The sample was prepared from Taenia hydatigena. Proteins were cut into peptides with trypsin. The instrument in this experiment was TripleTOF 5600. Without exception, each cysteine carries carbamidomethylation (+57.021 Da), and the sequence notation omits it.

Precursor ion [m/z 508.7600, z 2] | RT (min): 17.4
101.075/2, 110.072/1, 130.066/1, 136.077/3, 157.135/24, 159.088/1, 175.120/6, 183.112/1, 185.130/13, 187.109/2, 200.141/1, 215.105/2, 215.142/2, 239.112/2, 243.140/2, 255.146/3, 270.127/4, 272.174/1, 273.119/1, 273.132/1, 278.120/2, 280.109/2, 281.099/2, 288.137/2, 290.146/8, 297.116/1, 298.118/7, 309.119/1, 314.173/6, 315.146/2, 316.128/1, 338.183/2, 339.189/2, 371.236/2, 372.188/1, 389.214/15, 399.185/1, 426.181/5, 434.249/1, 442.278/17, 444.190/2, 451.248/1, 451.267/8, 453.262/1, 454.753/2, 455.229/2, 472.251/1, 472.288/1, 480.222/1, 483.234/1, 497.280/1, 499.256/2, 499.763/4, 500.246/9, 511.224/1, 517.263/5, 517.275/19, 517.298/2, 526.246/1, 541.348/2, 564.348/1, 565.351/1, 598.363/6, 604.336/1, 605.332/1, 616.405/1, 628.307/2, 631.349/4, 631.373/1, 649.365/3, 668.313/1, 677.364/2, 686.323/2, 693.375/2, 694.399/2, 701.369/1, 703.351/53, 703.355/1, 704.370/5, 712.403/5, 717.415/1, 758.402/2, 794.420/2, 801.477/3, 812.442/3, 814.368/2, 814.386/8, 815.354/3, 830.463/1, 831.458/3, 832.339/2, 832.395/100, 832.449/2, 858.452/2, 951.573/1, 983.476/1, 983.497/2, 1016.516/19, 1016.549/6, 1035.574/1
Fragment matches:
y1+	175.120
y2+	290.146
y3+	389.214
y4+	517.275
y5+	703.351
y6+	832.395
b2+	185.130
b3+	314.173
b4+	500.246
b5+	628.307
y2-NH3+	273.119
y3-NH3+	372.188
y4-H2O+	499.256
y5-NH3+	686.323
y6-H2O+	814.386
y6-NH3+	815.354
a2+	157.135
p-H2O++	499.763
p+	1016.516
internal VD-CO	187.109
internal VD	215.105
internal EW-CO	288.137
internal EW-H2O	298.118
internal WQ	315.146
internal EW	316.128
internal EWQ-H2O	426.181
internal EWQ	444.190
Top candidate: AIEWQVDR
Conf.: very strong, 99%
PTMs: none
Chemical formula: C45H69N13O14
Monoisotopic mass: 1015.5087 Da
Precursor error: -3.2 ppm
Neutral mass: 1015.505 Da